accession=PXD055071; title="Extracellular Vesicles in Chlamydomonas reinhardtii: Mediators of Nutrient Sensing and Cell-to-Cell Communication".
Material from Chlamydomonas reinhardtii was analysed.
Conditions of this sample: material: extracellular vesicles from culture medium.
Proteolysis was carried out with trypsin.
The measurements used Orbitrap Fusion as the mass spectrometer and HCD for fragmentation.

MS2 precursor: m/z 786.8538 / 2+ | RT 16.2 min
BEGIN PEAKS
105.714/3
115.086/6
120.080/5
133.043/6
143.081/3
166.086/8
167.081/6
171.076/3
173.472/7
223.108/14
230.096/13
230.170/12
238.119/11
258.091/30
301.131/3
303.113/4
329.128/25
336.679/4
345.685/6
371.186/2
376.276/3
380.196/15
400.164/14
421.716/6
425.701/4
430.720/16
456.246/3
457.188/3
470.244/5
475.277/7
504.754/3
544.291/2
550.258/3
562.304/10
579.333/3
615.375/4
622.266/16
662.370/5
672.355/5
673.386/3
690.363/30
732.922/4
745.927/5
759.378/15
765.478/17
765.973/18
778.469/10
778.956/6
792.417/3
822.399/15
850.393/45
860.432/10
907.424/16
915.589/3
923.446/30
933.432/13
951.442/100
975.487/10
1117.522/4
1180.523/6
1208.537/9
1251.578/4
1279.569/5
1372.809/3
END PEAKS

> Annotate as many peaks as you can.
mz,ion
166.086,y1
223.108,y2
622.266,y6
475.277,b3
562.304,b4
690.363,b5
850.393,b6
951.442,b7
1279.569,b10
544.291,b4-H2O
672.355,b5-H2O
933.432,b7-H2O
662.370,a5
822.399,a6
923.446,a7
303.113,int(C(cam)AA)
329.128,int(PC(cam)A)
400.164,int(PC(cam)AA)
457.188,int(PC(cam)AAG)
120.080,immonium F
133.043,immonium C(cam)
230.170,cleaved tag

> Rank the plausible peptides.
(tmt)-TGSSQC(cam)TPC(cam)AAGF
Estimated probability: 99%

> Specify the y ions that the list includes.
y1, y2 and y6.

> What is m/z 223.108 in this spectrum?
The ion y2 accounts for m/z 223.108: the last 2 residues (GF), charge 1+.